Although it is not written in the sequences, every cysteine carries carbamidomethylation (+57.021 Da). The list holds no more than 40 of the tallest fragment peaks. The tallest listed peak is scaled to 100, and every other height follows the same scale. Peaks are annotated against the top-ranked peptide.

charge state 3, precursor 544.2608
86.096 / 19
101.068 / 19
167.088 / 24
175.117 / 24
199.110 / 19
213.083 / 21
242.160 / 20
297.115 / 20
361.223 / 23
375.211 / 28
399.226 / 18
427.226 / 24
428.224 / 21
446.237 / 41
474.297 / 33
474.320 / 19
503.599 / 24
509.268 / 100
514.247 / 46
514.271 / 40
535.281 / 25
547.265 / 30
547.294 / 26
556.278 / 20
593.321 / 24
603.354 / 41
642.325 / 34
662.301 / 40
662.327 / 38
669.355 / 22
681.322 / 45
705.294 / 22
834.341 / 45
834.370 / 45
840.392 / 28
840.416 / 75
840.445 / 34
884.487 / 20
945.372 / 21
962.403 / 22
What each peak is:
175.117: y1 +R
446.237: y4 +AAE
547.294: y5 +T
662.301: y6 +D
834.370: y8 +GD
962.403: y9 +Q
427.226: b4
669.355: b6 +LE
428.224: y4-H2O
945.372: y9-NH3
86.096: immonium L/I
Suggested sequence: LQGQLEQGDDTAAER (99%)
Theoretical neutral mass: 1629.7594 Da
Mass error: +0.7 ppm
Intensity explained: 25%
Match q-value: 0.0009
Protein: ATP-binding cassette sub-family F member 1 (ABCF1, Q8NE71)
Residues: 397-411
Protein's organism: Homo sapiens
Observed mass: 1629.761 Da
Residues whose order the peaks leave open: L1-Q4, L5-E6, G8-D9, A12-E14

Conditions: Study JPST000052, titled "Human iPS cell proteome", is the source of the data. In terms of species, the sample is from Homo sapiens. Sample conditions: strain: 201B7 (induced pluripotent stem cell line); material: cells. Proteolysis was carried out with trypsin. These spectra were measured on TripleTOF 5600.